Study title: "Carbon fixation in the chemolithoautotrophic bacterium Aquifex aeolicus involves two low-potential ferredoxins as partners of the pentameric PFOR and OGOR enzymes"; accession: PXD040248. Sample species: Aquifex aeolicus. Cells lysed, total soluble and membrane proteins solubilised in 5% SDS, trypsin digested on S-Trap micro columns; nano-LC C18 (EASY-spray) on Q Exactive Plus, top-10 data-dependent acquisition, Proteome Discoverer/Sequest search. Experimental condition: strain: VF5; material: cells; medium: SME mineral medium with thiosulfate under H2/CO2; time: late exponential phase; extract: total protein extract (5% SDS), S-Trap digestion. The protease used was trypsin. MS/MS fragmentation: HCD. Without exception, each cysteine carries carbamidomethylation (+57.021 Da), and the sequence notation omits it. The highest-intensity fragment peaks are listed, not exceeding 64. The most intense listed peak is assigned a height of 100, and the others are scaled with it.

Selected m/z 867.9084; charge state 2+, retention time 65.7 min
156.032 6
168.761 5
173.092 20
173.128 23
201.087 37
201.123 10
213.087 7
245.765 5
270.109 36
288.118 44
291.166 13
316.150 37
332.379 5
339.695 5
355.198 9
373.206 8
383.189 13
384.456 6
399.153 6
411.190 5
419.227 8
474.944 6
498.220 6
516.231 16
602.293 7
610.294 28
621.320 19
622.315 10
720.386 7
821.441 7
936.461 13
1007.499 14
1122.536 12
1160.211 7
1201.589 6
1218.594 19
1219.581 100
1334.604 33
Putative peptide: AESIDPDAN(+0.98)TVTTQSGK, 99%
Modifications: deamidation on N9 | Theoretical neutral mass: 1733.7956 Da | Bonds covered: 12 of 16 | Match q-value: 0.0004 | Source protein: Sulfide-quinone reductase (sqr, O67931) | Position in protein: 78-94 | Organism: Aquifex aeolicus
Interpreted peaks:
a2: 173.092
SI-28 internal: 173.128
b2: 201.087
SI internal: 201.123
DP internal: 213.087
b3-18: 270.109
b3: 288.118
y3: 291.166
SID internal: 316.150
b4-18: 383.189
DPDA internal: 399.153
y4: 419.227
b5-18: 498.220
b5: 516.231
y12^2+: 610.294
y6: 621.320
y7: 720.386
y8: 821.441
y9: 936.461
y10: 1007.499
y11: 1122.536
y12: 1219.581
y13: 1334.604